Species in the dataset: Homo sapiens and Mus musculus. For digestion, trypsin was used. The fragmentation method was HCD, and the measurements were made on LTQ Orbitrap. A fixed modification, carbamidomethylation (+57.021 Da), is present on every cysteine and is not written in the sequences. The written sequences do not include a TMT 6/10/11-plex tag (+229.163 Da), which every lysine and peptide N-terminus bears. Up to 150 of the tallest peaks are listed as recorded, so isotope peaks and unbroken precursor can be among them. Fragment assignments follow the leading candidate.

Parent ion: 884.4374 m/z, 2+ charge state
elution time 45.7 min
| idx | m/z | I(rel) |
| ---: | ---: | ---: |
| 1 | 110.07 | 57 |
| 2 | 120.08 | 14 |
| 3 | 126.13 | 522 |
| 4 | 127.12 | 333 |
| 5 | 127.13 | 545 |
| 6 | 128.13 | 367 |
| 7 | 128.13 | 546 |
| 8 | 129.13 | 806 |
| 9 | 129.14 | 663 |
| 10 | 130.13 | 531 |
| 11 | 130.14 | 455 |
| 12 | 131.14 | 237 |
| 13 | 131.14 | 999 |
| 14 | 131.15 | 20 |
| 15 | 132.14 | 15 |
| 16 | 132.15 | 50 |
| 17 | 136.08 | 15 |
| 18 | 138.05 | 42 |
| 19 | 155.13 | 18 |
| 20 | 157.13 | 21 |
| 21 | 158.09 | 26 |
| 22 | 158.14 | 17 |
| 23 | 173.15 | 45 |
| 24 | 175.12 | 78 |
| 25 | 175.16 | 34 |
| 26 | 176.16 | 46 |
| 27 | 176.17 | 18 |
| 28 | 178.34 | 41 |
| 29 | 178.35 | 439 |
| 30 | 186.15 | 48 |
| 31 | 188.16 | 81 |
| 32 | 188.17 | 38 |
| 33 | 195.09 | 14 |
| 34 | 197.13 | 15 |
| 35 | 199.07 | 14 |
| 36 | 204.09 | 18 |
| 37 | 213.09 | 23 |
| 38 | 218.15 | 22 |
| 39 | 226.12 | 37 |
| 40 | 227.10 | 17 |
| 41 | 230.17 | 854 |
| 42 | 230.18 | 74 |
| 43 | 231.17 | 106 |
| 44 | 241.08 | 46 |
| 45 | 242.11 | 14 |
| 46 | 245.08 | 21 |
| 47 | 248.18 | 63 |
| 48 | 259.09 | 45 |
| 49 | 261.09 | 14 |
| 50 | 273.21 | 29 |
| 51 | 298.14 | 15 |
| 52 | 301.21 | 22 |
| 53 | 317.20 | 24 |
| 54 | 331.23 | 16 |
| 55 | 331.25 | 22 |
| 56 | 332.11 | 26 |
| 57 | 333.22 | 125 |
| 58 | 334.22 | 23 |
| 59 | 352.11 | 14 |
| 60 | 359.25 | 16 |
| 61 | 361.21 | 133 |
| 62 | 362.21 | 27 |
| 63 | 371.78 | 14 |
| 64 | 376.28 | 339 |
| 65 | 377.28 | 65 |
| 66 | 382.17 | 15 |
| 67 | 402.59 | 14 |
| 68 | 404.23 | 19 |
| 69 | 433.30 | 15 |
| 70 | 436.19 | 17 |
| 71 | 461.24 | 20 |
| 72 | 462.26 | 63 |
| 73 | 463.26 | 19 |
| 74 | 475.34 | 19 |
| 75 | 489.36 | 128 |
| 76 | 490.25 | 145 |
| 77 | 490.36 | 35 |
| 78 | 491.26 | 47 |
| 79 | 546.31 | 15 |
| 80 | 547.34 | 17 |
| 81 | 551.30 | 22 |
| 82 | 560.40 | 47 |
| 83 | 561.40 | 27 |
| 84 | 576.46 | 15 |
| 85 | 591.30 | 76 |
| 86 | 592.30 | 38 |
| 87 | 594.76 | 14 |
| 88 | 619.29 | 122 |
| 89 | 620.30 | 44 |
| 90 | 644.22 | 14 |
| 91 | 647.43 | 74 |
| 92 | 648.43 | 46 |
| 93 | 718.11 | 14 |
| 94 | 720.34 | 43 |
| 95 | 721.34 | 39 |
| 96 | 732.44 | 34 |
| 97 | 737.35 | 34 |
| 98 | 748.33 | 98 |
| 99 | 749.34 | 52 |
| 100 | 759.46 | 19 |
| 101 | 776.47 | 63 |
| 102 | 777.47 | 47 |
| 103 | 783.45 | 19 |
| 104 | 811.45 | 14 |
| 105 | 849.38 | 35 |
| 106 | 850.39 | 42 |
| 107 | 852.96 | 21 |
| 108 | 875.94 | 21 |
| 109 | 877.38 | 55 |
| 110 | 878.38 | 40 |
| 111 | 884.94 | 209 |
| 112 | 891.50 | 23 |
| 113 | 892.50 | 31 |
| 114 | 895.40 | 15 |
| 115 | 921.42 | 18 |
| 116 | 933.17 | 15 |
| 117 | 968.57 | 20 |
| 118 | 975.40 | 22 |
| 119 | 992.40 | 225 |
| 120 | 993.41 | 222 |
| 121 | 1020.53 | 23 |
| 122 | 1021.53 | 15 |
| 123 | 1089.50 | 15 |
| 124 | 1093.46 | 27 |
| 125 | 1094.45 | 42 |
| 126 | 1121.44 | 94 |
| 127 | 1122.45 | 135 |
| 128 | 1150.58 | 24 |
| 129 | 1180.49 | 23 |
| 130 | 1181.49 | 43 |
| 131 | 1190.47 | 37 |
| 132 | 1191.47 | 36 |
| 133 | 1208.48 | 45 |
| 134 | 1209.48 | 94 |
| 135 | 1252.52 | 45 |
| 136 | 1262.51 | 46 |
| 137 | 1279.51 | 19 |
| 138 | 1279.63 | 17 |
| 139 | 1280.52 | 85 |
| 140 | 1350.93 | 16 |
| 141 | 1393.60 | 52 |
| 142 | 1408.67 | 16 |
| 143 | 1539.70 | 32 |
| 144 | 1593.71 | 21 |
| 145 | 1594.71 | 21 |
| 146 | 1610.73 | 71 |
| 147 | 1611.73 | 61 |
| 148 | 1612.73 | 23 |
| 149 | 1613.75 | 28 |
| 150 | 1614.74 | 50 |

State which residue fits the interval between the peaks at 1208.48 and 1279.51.
The gap amounts to 71.03; the matching residue is alanine (A) at residue mass 71.04.

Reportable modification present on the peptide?
No, none to report.

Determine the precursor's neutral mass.
First m/z − 1.00728, then × 2: 1766.860 Da.

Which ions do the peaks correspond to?
126.13 -> reporter ion; 127.12 -> reporter ion; 127.13 -> reporter ion; 128.13 -> reporter ion; 128.13 -> reporter ion; 129.13 -> reporter ion; 129.14 -> reporter ion; 130.13 -> reporter ion; 130.14 -> reporter ion; 131.14 -> reporter ion; 131.14 -> reporter ion; 131.15 -> reporter ion; 132.14 -> reporter ion M+1; 132.15 -> reporter ion M+1; 230.17 -> tag ion; 231.17 -> tag ion M+1; 332.11 -> internal DES; 333.22 -> a1; 334.22 -> a1 M+1; 359.25 -> y1-NH3; 361.21 -> b1; 362.21 -> b1 M+1; 376.28 -> y1; 377.28 -> y1 M+1; 462.26 -> a2; 463.26 -> a2 M+1; 489.36 -> y2; 490.25 -> b2; 490.36 -> y2 M+1; 491.26 -> b2 M+1; 560.40 -> y3; 561.40 -> y3 M+1; 591.30 -> a3; 592.30 -> a3 M+1; 619.29 -> b3; 620.30 -> b3 M+1; 647.43 -> y4; 648.43 -> y4 M+1; 720.34 -> a4; 721.34 -> a4 M+1; 748.33 -> b4; 749.34 -> b4 M+1; 776.47 -> y5; 777.47 -> y5 M+1; 849.38 -> a5; 877.38 -> b5; 878.38 -> b5 M+1; 891.50 -> y6; 992.40 -> b6; 993.41 -> b6 M+1; 1020.53 -> y7; 1021.53 -> y7 M+1; 1093.46 -> a7; 1121.44 -> b7; 1180.49 -> a8; 1190.47 -> b8-H2O; 1191.47 -> b8-H2O M+1; 1208.48 -> b8; 1279.51 -> b9

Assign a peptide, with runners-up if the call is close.
1) MEEEEDESALK, 0.99

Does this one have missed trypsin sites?
Missed cleavages: none.